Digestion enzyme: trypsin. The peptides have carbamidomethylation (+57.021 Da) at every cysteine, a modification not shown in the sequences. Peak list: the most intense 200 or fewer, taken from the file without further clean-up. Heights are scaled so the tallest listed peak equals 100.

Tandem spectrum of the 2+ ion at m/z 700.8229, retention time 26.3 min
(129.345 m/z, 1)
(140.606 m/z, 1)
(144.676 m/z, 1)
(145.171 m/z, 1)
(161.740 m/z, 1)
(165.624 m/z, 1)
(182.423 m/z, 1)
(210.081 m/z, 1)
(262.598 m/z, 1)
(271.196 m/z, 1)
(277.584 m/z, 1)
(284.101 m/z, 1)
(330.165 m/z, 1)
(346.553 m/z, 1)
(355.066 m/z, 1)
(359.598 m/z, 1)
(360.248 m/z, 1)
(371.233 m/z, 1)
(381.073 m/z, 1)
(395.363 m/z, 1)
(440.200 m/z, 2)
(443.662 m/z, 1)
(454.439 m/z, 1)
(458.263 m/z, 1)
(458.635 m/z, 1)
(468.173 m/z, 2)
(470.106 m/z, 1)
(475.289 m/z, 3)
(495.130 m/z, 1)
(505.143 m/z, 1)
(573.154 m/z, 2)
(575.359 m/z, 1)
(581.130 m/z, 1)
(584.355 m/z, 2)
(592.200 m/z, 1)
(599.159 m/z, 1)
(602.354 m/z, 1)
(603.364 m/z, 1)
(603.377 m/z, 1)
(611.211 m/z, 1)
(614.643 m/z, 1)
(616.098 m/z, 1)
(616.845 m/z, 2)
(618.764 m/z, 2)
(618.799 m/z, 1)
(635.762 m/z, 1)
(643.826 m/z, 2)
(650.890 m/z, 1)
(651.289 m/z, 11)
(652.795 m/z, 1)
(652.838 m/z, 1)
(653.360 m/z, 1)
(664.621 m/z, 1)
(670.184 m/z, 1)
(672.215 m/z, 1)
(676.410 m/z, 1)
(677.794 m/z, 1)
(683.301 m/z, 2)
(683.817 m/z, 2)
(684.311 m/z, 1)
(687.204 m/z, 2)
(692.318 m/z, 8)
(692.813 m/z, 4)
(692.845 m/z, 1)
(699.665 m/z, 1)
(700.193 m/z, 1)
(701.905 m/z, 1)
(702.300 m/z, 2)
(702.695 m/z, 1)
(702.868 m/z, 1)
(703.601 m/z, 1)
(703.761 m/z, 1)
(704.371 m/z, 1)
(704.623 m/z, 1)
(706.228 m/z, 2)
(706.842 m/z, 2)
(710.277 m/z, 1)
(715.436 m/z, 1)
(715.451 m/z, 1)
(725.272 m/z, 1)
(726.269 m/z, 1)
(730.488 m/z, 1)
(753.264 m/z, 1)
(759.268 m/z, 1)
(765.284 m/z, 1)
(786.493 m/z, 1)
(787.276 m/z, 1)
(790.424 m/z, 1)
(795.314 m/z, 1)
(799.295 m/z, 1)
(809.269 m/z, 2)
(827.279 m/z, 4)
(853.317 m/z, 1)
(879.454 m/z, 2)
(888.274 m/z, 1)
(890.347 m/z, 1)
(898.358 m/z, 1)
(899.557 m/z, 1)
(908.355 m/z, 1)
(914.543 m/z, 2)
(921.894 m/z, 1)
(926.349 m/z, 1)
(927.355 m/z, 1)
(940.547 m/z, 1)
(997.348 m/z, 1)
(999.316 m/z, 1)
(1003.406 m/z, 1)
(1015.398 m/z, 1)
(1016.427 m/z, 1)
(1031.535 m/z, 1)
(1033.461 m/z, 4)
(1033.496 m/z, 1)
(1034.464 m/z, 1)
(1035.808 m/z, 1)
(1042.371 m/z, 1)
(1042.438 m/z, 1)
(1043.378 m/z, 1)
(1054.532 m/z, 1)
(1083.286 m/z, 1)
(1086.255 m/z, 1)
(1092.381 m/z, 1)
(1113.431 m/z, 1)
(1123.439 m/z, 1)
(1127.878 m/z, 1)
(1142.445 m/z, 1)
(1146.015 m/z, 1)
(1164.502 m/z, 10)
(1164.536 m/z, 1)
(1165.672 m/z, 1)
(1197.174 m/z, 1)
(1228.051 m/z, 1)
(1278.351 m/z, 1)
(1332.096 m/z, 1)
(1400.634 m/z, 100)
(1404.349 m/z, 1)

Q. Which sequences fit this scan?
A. VHMY(+79.97)DTVSQIK (confident, 99%)

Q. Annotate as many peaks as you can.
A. 475.29 is y(4) | 790.42 is y(7) | 1033.46 is y(8) | 1164.50 is y(9) | 651.29 is y(10)++ | 611.21 is b(4) | 827.28 is b(6) | 926.35 is b(7) | 371.23 is y(3)-NH3 | 458.26 is y(4)-NH3 | 1016.43 is y(8)-NH3 | 809.27 is b(6)-H2O | 1123.44 is b(9)-H2O | 618.76 is b(10)-H2O++ | 898.36 is a(7) | 692.32 is parent-NH3++ | 1400.63 is parent | 692.81 is parent-NH3++ isotope | 1034.46 is y(8) isotope